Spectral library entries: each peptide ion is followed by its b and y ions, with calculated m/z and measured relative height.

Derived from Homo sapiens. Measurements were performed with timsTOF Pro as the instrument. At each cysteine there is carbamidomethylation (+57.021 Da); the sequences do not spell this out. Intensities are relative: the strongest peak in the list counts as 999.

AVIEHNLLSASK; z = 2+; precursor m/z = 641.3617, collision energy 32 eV
234.145 528 y2
284.197 561 b3
305.182 471 y3
392.214 999 y4
413.239 539 b4
505.298 550 y5
550.298 707 b5
618.382 101 y6
664.341 775 b6
732.425 606 y7
777.425 505 b7
869.484 460 y8
890.509 314 b8
977.541 471 b9
998.527 629 y9
1048.579 561 b10
1111.611 415 y10

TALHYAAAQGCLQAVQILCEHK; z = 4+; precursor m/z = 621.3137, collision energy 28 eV
284.172 599 y2
400.208 521 b8 2+
413.214 617 y3
423.235 374 b4
464.239 209 y7 2+
513.774 78 y8 2+
549.292 226 y9 2+
573.245 999 y4
586.298 478 b5
613.322 417 y10 2+
629.306 851 b12 2+
657.336 478 b6
669.864 374 y11 2+
686.329 313 y5
728.373 469 b7
749.879 96 y12 2+
778.388 625 b15 2+
778.390 756 y13 2+
799.410 469 b8
799.413 625 y6
927.468 374 b9
927.472 434 y7
984.490 78 b10
1026.540 339 y8
1097.577 356 y9
1225.636 565 y10
1338.720 452 y11

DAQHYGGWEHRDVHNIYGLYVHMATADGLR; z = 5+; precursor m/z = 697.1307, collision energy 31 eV
315.130 476 b3
345.224 583 y3
452.189 761 b4
460.251 404 y4
486.240 999 y9 2+
531.289 797 y5
535.774 523 y10 2+
591.242 464 b10 2+
615.252 619 b5
617.306 738 y11 2+
632.336 797 y6
669.292 488 b11 2+
673.848 250 y12 2+
702.359 939 y13 2+
703.373 773 y7
726.806 547 b12 2+
776.340 951 b13 2+
783.890 500 y14 2+
834.414 606 y8
844.869 749 b14 2+
901.891 714 b15 2+
915.374 428 b8
958.433 274 b16 2+
965.983 583 y17 2+
971.473 749 y9
1044.417 214 b9
1068.475 274 b18 2+
1070.541 333 y10
1125.017 476 b19 2+
1206.549 488 b20 2+
1233.604 523 y11

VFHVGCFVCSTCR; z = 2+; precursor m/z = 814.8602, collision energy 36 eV
384.203 633 b3
436.197 338 y3
483.271 647 b4
523.229 605 y4
540.293 394 b5
700.324 352 b6
782.328 127 y6
929.397 999 y7
1146.449 450 y9
1245.517 732 y10
1382.576 732 y11

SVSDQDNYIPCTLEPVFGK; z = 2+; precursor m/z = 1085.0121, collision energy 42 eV
351.203 620 y3
517.225 294 b5
547.324 526 y5
676.366 347 y6
746.295 105 b7
909.358 421 b8
1022.443 526 b9
1147.582 999 y10
1260.666 263 y11
1423.729 95 y12
1493.658 273 b13
1622.700 263 b14
1652.799 116 y14

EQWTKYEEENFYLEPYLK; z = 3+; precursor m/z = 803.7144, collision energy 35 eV
520.313 568 y4
545.235 548 b4
649.356 392 y5
669.286 176 b10 2+
742.820 999 b11 2+
762.440 196 y6
836.394 176 b6
925.503 803 y7
932.954 999 y14 2+
983.478 823 y15 2+
1186.614 215 y9
1223.521 450 b9
1315.657 196 y10
1337.564 568 b10
1444.699 646 y11

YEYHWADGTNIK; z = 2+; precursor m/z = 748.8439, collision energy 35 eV
260.197 614 y2
293.113 728 b2
374.240 395 y3
456.177 833 b3
475.287 448 y4
532.309 479 y5
593.235 583 b4
647.336 937 y6
718.373 999 y7
779.315 749 b5
850.352 416 b6
904.452 749 y8
965.379 198 b7
1041.511 624 y9
1123.448 437 b9
1204.575 187 y10
1237.491 614 b10
1350.575 94 b11

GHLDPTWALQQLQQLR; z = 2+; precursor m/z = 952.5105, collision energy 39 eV
423.199 500 b4
657.404 999 y5
991.500 682 b9
1097.643 150 y9
1481.822 383 y12

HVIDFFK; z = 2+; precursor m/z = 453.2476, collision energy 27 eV
237.135 274 b2
350.219 606 b3
441.250 595 y3
465.246 999 b4
556.277 131 y4
612.314 833 b5
669.361 583 y5
768.429 107 y6

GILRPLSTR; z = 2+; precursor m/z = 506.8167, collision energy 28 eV
276.167 636 y2
440.298 804 b4
476.283 947 y4
537.351 830 b5
573.336 999 y5
650.435 597 b6
737.467 117 b7
838.515 791 b8

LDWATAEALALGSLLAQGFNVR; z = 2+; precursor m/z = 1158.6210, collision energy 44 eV
720.379 999 y6
791.416 121 y7
858.399 299 b8
1017.584 430 y9
1042.520 420 b10
1104.616 420 y10
1155.604 401 b11
1161.637 364 y11
1212.626 177 b12
1299.658 290 b13
1345.759 439 y13
1525.826 738 b15

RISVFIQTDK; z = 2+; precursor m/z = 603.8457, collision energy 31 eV
262.140 630 y2
363.187 999 y3
456.293 572 b4
491.246 815 y4
603.361 766 b5
604.330 960 y5
716.445 727 b6
751.398 184 y6
844.504 495 b7
850.467 407 y7
937.499 369 y8
945.552 592 b8
1050.583 475 y9
1060.579 340 b9

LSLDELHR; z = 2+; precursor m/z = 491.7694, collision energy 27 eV
201.123 482 b2
312.178 310 y2
425.262 482 y3
554.305 551 y4
558.277 218 b5
669.331 999 y5
671.361 57 b6
782.416 683 y6
808.420 115 b7
869.448 379 y7